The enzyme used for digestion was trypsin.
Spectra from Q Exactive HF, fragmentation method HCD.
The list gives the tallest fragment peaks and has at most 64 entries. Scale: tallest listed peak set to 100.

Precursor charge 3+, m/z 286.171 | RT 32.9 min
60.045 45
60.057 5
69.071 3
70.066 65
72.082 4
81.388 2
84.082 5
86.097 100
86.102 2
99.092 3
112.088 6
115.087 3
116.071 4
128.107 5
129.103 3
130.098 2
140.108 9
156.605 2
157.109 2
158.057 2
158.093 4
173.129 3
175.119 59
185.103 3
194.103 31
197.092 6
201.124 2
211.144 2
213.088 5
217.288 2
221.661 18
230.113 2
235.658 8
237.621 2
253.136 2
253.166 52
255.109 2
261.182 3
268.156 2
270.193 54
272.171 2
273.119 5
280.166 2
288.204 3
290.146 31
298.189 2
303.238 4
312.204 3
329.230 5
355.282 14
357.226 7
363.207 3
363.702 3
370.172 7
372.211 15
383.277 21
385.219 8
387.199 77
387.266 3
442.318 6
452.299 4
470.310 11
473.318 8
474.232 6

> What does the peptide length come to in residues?
7 residues.

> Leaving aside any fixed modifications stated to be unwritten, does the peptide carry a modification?
No, nothing to report.

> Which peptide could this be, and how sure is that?
- LRISPDR, high, 99%

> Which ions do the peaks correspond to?
60.05 is immonium S | 70.07 is immonium P | 86.10 is immonium L/I | 112.09 is immonium R-17 | 157.11 is y1-18 | 158.09 is y1-17 | 173.13 is int IS-28 | 175.12 is y1 | 194.10 is y3(2+) | 201.12 is int IS | 213.09 is int PD | 235.66 is b4(2+) | 237.62 is y4(2+) | 253.17 is b2-17 | 270.19 is b2 | 273.12 is y2-17 | 280.17 is p-18(3+) | 290.15 is y2 | 355.28 is a3 | 357.23 is int RIS | 363.21 is y6-18(2+) | 363.70 is y6-17(2+) | 370.17 is y3-17 | 372.21 is y6(2+) | 383.28 is b3 | 387.20 is y3 | 442.32 is a4 | 452.30 is b4-18 | 470.31 is b4 | 474.23 is y4

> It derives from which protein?
Macrophage migration inhibitory factor (MIF, P14174), residues 88 to 94.

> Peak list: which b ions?
b2, b3 and b4.

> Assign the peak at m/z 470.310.
Ion b4 is the peak at m/z 470.310: the first 4 residues (LRIS), charge 1+.